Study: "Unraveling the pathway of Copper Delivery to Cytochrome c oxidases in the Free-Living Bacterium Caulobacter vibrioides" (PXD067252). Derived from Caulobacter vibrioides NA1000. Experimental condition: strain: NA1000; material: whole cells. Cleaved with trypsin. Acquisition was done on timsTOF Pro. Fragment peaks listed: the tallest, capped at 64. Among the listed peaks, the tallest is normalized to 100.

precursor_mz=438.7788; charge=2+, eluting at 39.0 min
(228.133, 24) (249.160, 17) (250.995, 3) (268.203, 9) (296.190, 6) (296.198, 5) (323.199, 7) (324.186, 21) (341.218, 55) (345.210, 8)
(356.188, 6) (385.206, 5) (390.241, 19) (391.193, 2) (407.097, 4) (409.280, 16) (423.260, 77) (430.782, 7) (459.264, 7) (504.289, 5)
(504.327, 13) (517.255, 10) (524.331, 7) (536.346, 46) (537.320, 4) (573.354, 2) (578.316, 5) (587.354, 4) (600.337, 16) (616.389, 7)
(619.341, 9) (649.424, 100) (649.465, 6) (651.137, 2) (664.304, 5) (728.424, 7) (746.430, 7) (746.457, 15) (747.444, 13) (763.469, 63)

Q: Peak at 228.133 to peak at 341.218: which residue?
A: Measured gap 113.085 versus residue mass 113.084: a match to leucine or isoleucine (L/I).

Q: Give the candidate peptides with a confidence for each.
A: LNLLYLK (highly likely, 90%)

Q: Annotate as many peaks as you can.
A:
y5: 649.42
y3: 423.26
y6: 763.47
b3: 341.22
y4: 536.35
b2: 228.13
b3-NH3: 324.19
internal-LLY: 390.24
b5-NH3: 600.34

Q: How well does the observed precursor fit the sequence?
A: By calculation the m/z is 438.7813, which means an error of -5.7 ppm.